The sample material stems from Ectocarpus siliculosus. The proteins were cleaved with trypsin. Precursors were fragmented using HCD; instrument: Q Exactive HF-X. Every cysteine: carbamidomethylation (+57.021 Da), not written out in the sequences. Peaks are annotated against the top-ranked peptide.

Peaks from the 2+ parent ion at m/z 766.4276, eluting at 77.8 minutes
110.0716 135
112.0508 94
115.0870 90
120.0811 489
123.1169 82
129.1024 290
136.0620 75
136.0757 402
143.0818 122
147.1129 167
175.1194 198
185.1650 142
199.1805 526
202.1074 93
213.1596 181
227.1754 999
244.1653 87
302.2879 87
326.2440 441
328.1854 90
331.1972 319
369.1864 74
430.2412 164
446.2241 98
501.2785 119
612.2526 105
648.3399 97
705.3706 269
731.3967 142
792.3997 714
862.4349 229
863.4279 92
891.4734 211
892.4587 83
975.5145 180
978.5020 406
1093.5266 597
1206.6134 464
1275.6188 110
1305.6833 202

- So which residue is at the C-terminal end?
  R, that is, arginine.

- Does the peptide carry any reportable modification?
  No.

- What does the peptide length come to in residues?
  15 amino acid residues.

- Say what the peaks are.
  120.08: immonium F, 175.12: y1, 185.17: internal-LV-CO, 199.18: a2, 213.16: internal-LV, 227.18: b2, 326.24: b3, 328.19: internal-VLD, 430.24: y4, 501.28: y5, 705.37: y7, 792.40: y8, 891.47: y9, 978.50: y10, 1093.53: y11, 1206.61: y12, 1305.68: y13

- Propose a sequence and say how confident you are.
  LLVLDSVSGFAGPTR
Confidence: very high

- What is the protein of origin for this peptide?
  ATP-binding cassette superfamily (Esi_0005_0198, D8LNU0), residues 1323 to 1337.

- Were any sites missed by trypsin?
  Count: 0.

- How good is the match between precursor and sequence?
  The theoretical value, m/z 766.4276, yields a relative error of 0.0 ppm.

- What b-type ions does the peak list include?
  b2 and b3.